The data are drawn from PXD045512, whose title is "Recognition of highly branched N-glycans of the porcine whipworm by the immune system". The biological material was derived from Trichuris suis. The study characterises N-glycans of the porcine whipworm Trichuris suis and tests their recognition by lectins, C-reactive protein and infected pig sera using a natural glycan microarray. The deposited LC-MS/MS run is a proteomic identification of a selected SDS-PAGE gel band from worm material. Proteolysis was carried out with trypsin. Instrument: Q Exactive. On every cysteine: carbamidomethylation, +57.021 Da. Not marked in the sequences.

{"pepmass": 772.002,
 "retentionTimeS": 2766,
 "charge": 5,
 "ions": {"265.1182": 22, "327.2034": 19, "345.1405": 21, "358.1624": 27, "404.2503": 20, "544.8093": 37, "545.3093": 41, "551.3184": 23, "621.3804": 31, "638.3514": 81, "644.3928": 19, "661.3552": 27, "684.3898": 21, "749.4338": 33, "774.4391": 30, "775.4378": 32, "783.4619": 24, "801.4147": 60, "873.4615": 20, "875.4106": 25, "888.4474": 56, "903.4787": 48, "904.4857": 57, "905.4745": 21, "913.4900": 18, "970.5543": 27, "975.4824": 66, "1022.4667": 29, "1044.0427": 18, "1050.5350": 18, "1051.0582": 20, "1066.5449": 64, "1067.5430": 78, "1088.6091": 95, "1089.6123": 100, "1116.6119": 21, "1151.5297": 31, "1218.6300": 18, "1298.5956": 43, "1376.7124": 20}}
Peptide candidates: {"VEEYTFAALSHLQFITLLHNPLTELSSYSFSGLK": 0.60}
Measured neutral mass: 3854.974 Da
Ion assignments: 358.16 b3; 404.25 y4; 551.32 y5; 638.35 y6; 801.41 y7; 888.45 y8; 975.48 y9